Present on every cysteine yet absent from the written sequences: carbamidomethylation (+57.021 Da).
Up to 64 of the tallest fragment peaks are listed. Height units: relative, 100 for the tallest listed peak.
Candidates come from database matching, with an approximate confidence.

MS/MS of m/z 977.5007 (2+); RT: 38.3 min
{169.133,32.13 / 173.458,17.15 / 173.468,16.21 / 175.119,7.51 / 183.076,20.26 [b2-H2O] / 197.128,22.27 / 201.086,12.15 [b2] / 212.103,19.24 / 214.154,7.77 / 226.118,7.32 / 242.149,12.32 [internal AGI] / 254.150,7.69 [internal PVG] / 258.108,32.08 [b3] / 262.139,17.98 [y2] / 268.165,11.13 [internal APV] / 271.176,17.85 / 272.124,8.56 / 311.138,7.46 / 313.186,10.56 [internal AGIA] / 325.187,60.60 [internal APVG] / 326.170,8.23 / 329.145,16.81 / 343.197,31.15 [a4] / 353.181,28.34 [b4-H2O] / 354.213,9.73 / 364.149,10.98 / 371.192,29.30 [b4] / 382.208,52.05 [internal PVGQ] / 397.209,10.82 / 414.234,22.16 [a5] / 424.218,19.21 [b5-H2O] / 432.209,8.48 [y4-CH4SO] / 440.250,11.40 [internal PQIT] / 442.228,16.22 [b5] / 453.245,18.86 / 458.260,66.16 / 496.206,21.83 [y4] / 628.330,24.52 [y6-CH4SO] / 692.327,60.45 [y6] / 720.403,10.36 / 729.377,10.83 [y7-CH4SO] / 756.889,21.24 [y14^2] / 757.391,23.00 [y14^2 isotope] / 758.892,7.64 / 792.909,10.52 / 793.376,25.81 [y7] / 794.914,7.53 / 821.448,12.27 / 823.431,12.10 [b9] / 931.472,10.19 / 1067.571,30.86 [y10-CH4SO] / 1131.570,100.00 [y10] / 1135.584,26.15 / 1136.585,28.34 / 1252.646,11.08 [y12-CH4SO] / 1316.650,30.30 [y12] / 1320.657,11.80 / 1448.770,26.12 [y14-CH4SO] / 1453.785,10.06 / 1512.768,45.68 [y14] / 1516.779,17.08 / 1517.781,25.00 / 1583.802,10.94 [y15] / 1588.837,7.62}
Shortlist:
1. EAGIAPVGQPQITPVSM(ox)DK, probability 99%
Modifications: oxidation on M17
Chemical formula: C84H140N22O29S
Calculated monoisotopic mass: 1952.9877 Da
Error: -0.5 ppm
Matched intensity: 64%
Order not shown by the fragments: E1-A2, P6-V7, G8-Q9, P10-I12, P14-V15, S16-M17, D18-K19

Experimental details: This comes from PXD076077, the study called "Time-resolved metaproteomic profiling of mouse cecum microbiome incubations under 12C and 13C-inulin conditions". Proteins were cut into peptides with trypsin. Spectra were recorded on Orbitrap Fusion using HCD fragmentation.